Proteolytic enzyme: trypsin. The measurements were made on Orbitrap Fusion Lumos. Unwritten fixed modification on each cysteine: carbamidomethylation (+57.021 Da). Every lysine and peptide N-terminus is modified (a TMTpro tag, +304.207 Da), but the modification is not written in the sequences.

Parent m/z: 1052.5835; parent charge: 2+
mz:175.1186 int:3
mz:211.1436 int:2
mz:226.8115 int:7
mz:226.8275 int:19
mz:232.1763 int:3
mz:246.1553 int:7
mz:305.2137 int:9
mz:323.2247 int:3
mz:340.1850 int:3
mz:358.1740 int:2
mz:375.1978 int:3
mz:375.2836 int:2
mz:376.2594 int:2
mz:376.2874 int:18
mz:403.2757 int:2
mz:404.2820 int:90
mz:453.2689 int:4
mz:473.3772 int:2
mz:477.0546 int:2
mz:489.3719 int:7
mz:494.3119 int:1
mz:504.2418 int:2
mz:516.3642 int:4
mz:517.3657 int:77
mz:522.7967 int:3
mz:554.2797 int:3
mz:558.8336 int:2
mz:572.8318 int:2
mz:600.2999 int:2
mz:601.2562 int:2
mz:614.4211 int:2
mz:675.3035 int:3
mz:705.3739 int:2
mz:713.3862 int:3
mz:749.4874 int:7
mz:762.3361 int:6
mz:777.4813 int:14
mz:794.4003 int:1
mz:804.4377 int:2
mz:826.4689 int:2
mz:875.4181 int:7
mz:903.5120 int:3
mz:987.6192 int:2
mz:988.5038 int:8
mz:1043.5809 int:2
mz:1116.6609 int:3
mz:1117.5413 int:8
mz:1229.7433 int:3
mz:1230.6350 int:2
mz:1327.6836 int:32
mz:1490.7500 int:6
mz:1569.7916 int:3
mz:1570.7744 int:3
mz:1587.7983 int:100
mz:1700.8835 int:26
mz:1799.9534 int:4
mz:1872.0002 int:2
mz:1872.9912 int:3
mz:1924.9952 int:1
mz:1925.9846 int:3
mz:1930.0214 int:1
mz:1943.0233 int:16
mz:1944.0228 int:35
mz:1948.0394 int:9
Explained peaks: {"y1": 175.1186, "internal IP": 211.1436, "y2": 246.1553, "tag ion": 305.2137, "internal PIE": 340.1850, "y3-NH3": 358.1740, "y3": 375.1978, "a1": 376.2874, "b1": 404.2820, "internal PIEI": 453.2689, "a2": 489.3719, "y4": 504.2418, "b2": 517.3657, "internal PYPIE": 600.2999, "y5-NH3": 601.2562, "b3": 614.4211, "y6": 675.3035, "internal PYPIEI": 713.3862, "a4": 749.4874, "y7": 762.3361, "b4": 777.4813, "y14²⁺": 794.4003, "y8": 875.4181, "b6": 987.6192, "y9": 988.5038, "precursor-H2O²⁺": 1043.5809, "b7": 1116.6609, "y10": 1117.5413, "b8": 1229.7433, "y11": 1230.6350, "y12": 1327.6836, "y13": 1490.7500, "y14-H2O": 1569.7916, "y14-NH3": 1570.7744, "y14": 1587.7983, "y15": 1700.8835}
Ranking:
  VIPYPIEIISGNEEAR (prob. 99%)
PTMs: only the fixed ones; Formula: C89[13C]7H155N21[15N]2O29; Precursor mass error: -0.6 ppm; Explained intensity: 77%; Precursor neutral mass: 2103.152 Da